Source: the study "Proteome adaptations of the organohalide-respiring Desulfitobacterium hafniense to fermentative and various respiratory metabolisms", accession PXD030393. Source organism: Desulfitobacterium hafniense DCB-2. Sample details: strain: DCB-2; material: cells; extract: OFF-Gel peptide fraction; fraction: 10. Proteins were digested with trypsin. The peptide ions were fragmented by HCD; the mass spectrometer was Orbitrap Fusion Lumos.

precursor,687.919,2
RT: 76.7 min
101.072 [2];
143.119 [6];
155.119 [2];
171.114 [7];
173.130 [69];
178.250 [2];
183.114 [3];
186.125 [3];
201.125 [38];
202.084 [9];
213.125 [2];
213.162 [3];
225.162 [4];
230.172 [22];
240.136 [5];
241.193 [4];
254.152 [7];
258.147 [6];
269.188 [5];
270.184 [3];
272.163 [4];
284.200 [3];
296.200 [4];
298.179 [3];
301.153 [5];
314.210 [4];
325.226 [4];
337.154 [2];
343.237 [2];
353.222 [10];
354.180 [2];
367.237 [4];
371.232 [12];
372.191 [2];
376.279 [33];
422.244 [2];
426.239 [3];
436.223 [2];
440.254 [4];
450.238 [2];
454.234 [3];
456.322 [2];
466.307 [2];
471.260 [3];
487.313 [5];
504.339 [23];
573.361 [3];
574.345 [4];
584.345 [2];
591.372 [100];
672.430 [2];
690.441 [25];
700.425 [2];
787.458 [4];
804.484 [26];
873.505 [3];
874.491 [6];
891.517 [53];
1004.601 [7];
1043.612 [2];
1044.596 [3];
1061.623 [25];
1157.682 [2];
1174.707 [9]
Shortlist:
1. TVLGLSNVSQK[+229.1629], confident
PTMs: a TMT 6/10/11-plex tag on K11 | Molecular formula: C57[13C]4H108N15[15N]O19 | Share of listed intensity explained: 88% | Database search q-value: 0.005 | Protein match: Dihydropteroate synthase DHPS (Dhaf_2792, B8FX97) | Protein positions: 195-205 | Observed mass: 1373.823 Da
Assignments: 591.37 = y3; 173.13 = a2; 891.52 = y6; 201.13 = b2; 376.28 = y1; 804.48 = y5; 690.44 = y4; 1061.62 = y8; 504.34 = y2; 230.17 = tag ion; 371.23 = b4; 353.22 = b4-H2O; 202.08 = SN internal; 1174.71 = y9; 1004.60 = y7; 171.11 = LG internal; 874.49 = y6-NH3; 258.15 = GLS internal; 143.12 = LG-CO internal; 487.31 = y2-NH3; 240.14 = GLS-H2O internal; 301.15 = SNV internal; 314.21 = b3; 787.46 = y5-NH3; 296.20 = b3-H2O; 574.35 = y3-NH3; 573.36 = y3-H2O; 1044.60 = y8-NH3; 284.20 = LGL internal; 270.18 = VLG internal; 183.11 = b2-H2O; 873.51 = y6-H2O; 213.16 = VL internal; 672.43 = y4-H2O; 101.07 = immonium Q; 1043.61 = y8-H2O; 1157.68 = y9-NH3; 343.24 = a4; 466.31 = b5-H2O; 372.19 = GLSN internal